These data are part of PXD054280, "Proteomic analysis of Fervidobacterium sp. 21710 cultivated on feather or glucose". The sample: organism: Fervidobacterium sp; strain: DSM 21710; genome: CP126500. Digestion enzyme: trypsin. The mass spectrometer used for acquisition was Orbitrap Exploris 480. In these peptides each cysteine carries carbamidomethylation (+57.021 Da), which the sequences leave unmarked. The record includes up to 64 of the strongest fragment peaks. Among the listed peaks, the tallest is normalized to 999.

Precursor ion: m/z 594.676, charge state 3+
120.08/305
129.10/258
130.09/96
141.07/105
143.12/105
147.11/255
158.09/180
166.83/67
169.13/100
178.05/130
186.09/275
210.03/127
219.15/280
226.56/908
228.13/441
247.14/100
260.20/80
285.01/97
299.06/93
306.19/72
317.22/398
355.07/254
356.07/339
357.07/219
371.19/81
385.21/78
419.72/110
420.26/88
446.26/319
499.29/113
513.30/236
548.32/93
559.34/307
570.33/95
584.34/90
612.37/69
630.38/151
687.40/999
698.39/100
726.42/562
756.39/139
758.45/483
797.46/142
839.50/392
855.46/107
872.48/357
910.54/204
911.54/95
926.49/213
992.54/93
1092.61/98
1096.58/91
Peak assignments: {"129.10": "y(1)-H2O", "130.09": "y(1)-NH3", "147.11": "y(1)", "158.09": "int(AN-CO)", "186.09": "int(AN)", "219.15": "b(4)-H2O^2", "228.13": "b(2)", "260.20": "y(2)", "317.22": "y(3)", "371.19": "int(GAIE)", "385.21": "int(DVGL)", "420.26": "b(8)^2", "446.26": "y(4)", "548.32": "b(11)^2", "559.34": "y(5)", "570.33": "b(5)", "612.37": "y(6)-H2O", "630.38": "y(6)", "687.40": "y(7)", "726.42": "b(7)", "758.45": "y(8)", "839.50": "b(8)", "855.46": "y(9)-NH3", "872.48": "y(9)", "910.54": "b(9)", "926.49": "y(10)-NH3"}
Assignment: INVKDVGLANAGAIEGLK
Confidence in the match: very high
Modified residues: none
Calculated monoisotopic mass: 1781.0047 Da
Explained intensity: 61%
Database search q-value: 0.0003
Order not fixed by the main ion series: I1-N2, V3-D5, V6-G7